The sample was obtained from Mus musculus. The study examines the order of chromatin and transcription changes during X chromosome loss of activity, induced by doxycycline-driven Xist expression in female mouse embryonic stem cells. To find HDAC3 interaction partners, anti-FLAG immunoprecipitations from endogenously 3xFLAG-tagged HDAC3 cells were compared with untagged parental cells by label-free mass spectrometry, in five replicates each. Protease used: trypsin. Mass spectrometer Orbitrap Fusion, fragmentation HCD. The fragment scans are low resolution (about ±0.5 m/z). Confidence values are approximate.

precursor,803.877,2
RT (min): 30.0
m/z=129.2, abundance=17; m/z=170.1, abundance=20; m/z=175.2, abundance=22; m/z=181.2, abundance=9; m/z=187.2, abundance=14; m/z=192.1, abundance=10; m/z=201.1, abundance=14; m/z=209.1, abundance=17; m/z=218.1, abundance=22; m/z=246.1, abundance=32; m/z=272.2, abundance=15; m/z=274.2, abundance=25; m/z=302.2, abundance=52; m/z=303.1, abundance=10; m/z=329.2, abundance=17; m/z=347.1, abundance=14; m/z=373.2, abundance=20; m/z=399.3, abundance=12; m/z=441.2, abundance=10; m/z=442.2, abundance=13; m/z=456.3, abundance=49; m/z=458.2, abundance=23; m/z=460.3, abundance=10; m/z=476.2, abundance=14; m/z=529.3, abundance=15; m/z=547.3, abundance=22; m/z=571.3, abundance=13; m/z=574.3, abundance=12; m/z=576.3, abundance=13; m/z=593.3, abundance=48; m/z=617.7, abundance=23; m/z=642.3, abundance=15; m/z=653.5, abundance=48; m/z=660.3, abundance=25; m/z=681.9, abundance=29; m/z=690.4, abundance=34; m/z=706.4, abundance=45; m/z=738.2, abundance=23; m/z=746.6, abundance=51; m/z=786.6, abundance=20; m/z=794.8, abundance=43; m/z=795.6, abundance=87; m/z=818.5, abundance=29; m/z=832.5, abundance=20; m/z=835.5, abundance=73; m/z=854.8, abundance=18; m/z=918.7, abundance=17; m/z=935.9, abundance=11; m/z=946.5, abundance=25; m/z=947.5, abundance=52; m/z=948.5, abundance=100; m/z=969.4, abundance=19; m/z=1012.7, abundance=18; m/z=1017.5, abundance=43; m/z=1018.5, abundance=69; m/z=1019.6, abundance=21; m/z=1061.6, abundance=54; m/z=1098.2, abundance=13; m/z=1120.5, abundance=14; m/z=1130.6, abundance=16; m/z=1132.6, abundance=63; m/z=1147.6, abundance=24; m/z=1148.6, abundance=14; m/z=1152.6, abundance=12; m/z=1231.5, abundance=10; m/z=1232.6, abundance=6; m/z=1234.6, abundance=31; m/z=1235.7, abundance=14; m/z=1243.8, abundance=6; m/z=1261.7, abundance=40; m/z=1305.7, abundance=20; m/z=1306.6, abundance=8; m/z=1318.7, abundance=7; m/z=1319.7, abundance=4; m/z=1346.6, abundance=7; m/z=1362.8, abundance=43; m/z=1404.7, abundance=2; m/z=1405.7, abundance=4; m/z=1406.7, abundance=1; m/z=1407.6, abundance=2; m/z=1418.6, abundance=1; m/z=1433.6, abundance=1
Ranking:
  DWASEAEKNSGGLSR 0.99
Modifications: none | Formula: C66H103N21O26 | Monoisotopic mass: 1605.7383 Da | Intensity explained: 35% | Cleavages seen: 10 of 14 | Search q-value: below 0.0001 | Protein's organism: Mus musculus | Measured neutral mass: 1605.739 Da
Peak assignments: y(1) at 175.2; y(6) at 576.3; y(7) at 690.4; y(8) at 818.5; y(9) at 947.5; y(10) at 1018.5; y(11) at 1147.6; y(11)(2+) at 574.3; y(12) at 1234.6; y(13) at 1305.7; y(13)(2+) at 653.5; y(14)(2+) at 746.6; b(2) at 302.2; b(3) at 373.2; b(4) at 460.3; b(6) at 660.3; b(4)-H2O at 442.2; b(5)-H2O at 571.3; b(6)-H2O at 642.3; a(2) at 274.2; a(14) at 1404.7; precursor-H2O(2+) at 794.8; y(10) M+1 at 1019.6; y(11) M+1 at 1148.6; y(12) M+1 at 1235.7; y(13) M+1 at 1306.6